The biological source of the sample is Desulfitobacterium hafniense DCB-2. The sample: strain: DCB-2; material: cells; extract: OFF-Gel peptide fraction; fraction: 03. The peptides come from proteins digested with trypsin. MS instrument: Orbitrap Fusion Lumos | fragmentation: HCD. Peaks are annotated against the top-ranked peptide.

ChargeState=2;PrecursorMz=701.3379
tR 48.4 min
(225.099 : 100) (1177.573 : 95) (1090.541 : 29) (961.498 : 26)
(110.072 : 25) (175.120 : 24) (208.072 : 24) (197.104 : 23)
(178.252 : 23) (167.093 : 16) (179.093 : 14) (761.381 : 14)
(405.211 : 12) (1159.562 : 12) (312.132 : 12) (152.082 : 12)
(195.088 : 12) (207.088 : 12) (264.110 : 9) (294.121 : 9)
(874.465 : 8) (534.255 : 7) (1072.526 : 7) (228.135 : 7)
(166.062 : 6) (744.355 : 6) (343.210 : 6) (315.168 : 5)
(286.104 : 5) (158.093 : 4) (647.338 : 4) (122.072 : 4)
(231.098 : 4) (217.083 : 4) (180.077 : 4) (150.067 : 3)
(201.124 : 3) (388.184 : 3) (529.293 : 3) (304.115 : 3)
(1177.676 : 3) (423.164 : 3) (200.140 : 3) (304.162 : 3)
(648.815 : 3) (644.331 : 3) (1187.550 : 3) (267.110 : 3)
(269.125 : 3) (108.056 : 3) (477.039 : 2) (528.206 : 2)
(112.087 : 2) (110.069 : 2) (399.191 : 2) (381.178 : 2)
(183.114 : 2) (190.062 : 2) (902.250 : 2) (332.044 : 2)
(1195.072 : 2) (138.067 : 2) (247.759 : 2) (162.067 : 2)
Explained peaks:
m/z 110.072: Imm-H
m/z 112.087: Imm-R-NH3
m/z 158.093: y1-NH3
m/z 175.120: y1
m/z 183.114: internal-SI-H2O
m/z 197.104: a2
m/z 200.140: internal-IN-CO
m/z 201.124: internal-SI
m/z 207.088: b2-H2O
m/z 217.083: internal-SE
m/z 225.099: b2
m/z 228.135: internal-IN
m/z 231.098: internal-ET
m/z 286.104: internal-SES-H2O
m/z 294.121: b3-H2O
m/z 304.115: internal-SES
m/z 304.162: y2
m/z 312.132: b3
m/z 315.168: internal-SIN
m/z 388.184: y3-NH3
m/z 405.211: y3
m/z 423.164: b4-H2O
m/z 528.206: b5
m/z 534.255: y4
m/z 647.338: y5
m/z 648.815: y11-H2O(2+)
m/z 744.355: y6-NH3
m/z 761.381: y6
m/z 874.465: y7
m/z 961.498: y8
m/z 1072.526: y9-H2O
m/z 1090.541: y9
m/z 1159.562: y10-H2O
m/z 1177.573: y10
Candidate: SHSESINIETER - confident, 99%
Molecular formula: C56H92N18O24; Calculated mass: 1400.6532 Da; Bond coverage: 10 of 11; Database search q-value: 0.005; Species: Desulfitobacterium hafniense; Stretches of unproven order: S1-H2